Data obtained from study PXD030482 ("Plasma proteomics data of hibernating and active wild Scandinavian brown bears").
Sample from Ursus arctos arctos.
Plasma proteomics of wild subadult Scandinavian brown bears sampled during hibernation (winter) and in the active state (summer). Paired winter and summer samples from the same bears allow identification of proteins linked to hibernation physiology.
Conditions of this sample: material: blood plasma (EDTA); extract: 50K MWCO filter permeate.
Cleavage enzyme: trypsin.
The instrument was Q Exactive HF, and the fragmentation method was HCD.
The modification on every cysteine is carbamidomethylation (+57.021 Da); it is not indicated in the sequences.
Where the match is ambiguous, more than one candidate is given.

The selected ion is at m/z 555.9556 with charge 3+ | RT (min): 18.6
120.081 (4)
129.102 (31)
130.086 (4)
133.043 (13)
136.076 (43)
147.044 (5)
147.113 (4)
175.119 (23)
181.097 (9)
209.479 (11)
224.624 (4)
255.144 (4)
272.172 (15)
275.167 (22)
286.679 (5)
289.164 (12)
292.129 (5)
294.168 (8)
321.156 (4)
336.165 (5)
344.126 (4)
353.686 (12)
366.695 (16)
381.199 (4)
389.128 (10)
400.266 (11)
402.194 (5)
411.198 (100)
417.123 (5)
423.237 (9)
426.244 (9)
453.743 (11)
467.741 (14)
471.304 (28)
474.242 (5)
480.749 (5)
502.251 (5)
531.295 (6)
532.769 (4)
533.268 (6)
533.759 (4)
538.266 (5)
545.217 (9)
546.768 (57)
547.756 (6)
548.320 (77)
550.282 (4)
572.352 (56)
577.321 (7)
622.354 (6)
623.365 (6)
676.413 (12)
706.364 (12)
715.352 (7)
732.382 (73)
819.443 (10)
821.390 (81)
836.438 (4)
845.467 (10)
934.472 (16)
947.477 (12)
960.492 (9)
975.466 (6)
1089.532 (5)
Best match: LAAM[Oxidation]FRDLVFHSSR, probability 0.90
Modifications: oxidation on M4
Explained intensity: 40%
Source protein: Alpha-mannosidase (MAN2A2, A0A8M1GUE9)
Precursor neutral mass: 1664.845 Da
Order taken from the database: L1-R6, V9-S13
Annotated peaks: b7^2 = 411.198, b7 = 821.390, y6 = 732.382, y1 = 175.119, y6^2 = 366.695, b8 = 934.472, b8^2 = 467.741, b6^2 = 353.686, b6 = 706.364, y7 = 845.467, y8 = 960.492, y7^2 = 423.237, y6-NH3 = 715.352, b7-H2O^2 = 402.194, y8^2 = 480.749, prec-NH3^3 = 550.282, imm F = 120.081